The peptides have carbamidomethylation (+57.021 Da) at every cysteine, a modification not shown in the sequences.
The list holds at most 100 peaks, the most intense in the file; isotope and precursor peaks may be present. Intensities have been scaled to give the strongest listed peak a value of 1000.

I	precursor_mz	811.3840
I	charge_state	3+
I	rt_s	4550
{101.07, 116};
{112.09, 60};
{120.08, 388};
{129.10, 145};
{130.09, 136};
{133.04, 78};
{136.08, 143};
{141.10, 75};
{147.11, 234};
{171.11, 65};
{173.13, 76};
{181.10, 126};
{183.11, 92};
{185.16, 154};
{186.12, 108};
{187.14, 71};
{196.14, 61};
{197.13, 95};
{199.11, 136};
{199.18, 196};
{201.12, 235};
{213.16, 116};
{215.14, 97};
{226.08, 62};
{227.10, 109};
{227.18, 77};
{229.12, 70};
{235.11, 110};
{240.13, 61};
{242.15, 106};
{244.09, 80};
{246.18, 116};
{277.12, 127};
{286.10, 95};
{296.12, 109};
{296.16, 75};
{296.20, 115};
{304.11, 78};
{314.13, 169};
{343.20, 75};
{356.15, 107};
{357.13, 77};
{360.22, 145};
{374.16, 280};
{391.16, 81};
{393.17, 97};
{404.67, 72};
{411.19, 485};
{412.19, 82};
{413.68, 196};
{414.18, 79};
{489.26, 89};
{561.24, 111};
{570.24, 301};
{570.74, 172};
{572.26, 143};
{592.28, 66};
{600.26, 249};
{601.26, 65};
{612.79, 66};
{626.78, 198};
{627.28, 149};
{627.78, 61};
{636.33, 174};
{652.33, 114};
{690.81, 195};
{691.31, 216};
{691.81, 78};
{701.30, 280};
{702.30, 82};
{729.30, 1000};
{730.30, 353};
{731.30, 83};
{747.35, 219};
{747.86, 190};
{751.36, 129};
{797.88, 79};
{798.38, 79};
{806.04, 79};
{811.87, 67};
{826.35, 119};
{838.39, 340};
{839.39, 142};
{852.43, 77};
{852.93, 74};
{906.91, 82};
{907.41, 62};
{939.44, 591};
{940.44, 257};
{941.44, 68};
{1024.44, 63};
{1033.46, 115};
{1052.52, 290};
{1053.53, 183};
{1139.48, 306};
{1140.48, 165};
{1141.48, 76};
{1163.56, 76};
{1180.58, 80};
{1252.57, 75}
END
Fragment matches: y1 147.11; y2 246.18; y3 360.22; y4 489.26; y5 636.33; y6 751.36; y7 838.39; y8 939.44; y9 1052.52; y10 1180.58; y15++ 852.43; b3 374.16; b5 600.26; b6 729.30; b7 826.35; b7++ 413.68; b9 1024.44; b10 1139.48; b10++ 570.24; b11 1252.57; b11++ 626.78; b12++ 690.81; b13++ 747.35; b14++ 797.88; y1-H2O 129.10; y1-NH3 130.09; y3-NH3 343.20; y7-NH3++ 411.19; y10-NH3 1163.56; b3-H2O 356.15; b3-NH3 357.13; b4-H2O++ 227.10; b7-H2O++ 404.67; b10-H2O++ 561.24; a1 133.04; a5 572.26; a6 701.30; int PT-CO 171.11; int PT-H2O 181.10; int LT-CO 187.14; int LT-H2O 197.13; int PT 199.11; int DL-CO 201.12; int LT 215.14; int EN-H2O 226.08; int DL 229.12; int LQ 242.15; int EN 244.09; int FE 277.12; int TSD-H2O 286.10; int PTD-H2O 296.12; int PPT 296.16; int TSD 304.11; int PTD 314.13; int FEN 391.16; int PPTDLQ 652.33; imm Q 101.07; imm R-NH3 112.09; imm F 120.08; b7++ M+1 414.18; b10++ M+1 570.74; b5 M+1 601.26; b11++ M+1 627.28; b11++ M+2 627.78; b12++ M+1 691.31; b12++ M+2 691.81; a6 M+1 702.30; b6 M+1 730.30; b6 M+2 731.30; b13++ M+1 747.86; b14++ M+1 798.38; y7 M+1 839.39; y15++ M+1 852.93; y8 M+1 940.44; y8 M+2 941.44; y9 M+1 1053.53; b10 M+1 1140.48; b10 M+2 1141.48
Proposed sequence: CGRPEEPPTDLQLTSDFENVK - 0.99
Modifications: only the fixed ones
Calculated mass: 2431.1326 Da
Precursor mass error: -1.0 ppm
Cleavages seen: 16 of 20
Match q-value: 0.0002
Taxon: Brugia malayi
Residues whose order the peaks leave open: C1-R3, P4-E5, P8-T9

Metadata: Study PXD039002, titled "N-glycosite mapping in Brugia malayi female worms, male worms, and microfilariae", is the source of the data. Taxon: Brugia malayi. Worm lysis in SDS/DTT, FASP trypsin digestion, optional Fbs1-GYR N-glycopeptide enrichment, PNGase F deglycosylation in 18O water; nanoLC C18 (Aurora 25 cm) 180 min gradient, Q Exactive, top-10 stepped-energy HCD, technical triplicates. The sample: material: microfilariae; time: microfilariae; treatment: PNGase F deglycosylation in 18O water; extract: total tryptic peptides (no enrichment). Digestion enzyme: trypsin. Run on Q Exactive, fragmented with HCD.